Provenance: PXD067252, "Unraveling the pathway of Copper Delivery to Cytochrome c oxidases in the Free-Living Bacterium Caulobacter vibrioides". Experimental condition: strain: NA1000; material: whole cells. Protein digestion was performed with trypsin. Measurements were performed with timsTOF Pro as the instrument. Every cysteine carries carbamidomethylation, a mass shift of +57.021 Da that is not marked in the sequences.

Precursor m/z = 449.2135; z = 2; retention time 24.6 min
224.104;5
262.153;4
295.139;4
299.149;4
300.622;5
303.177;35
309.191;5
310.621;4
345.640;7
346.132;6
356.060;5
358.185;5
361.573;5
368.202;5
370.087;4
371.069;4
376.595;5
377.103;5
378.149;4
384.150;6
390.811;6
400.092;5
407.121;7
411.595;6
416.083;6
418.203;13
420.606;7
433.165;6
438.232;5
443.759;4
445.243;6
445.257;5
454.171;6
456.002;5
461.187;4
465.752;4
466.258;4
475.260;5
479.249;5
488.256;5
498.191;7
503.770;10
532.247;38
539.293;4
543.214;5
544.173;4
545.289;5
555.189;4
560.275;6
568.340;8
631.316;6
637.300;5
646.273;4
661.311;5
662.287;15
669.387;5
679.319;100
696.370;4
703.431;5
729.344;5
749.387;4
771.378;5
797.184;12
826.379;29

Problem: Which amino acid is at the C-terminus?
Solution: Arginine, R.

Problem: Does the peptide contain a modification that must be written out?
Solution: No modifications to list.

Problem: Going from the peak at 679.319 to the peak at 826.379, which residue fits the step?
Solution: The interval measures 147.060 and matches phenylalanine (F), residue mass 147.068.

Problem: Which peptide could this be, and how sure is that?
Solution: AFFNDQR (0.99)

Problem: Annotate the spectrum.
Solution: 303.177 y2 +QR, 418.203 y3 +D, 532.247 y4 +N, 679.319 y5 +F, 826.379 y6 +F, 662.287 y5-NH3

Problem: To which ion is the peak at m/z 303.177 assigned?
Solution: m/z 303.177 is due to y2, that is, the last 2 residues (QR), charge 1+.

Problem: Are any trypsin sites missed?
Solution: No, none.

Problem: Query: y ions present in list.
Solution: y2, y3, y4, y5 and y6.